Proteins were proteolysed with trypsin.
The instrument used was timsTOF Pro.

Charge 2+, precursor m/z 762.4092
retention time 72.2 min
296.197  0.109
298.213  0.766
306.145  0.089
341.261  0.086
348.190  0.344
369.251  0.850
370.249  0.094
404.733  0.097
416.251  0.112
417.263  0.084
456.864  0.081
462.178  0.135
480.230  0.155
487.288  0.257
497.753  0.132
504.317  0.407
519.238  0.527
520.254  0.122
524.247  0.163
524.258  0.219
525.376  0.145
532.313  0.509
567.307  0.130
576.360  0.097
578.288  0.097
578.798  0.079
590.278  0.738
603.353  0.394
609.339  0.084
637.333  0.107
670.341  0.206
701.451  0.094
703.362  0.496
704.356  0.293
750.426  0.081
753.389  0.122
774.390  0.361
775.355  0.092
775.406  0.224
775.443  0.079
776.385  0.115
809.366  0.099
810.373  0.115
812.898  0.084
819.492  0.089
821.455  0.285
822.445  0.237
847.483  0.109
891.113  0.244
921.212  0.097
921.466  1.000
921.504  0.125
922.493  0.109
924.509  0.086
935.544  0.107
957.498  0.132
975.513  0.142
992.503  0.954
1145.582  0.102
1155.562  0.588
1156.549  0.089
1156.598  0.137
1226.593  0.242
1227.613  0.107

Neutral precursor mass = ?
It comes to 1522.804 Da, via (m/z − 1.00728) × 2.

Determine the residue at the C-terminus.
Lysine (K).

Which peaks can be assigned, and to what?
{"y5": 519.24, "y6 +A": 590.28, "y7 +L": 703.36, "y8 +A": 774.39, "y9 +F": 921.47, "y10 +A": 992.50, "y11 +Y": 1155.56, "y11^2+": 578.29, "y12 +A": 1226.59, "y13^2+ +L": 670.34, "b3 +ALL": 298.21, "b4 +A": 369.25, "b5 +Y": 532.31, "b6 +A": 603.35, "b7 +F": 750.43, "b8 +A": 821.46, "a5": 504.32, "precursor-H2O^2+": 753.39, "internal AYA": 306.15, "internal LAY": 348.19}

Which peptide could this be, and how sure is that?
#1 ALLAYAFALAGDQ[+0.9840]AK 95%

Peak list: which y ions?
y5, y6, y7, y8, y9, y10, y11, y12 and y13.

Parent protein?
Pregnancy zone protein (LOC506828, F1MJK3), residues 1162 to 1176.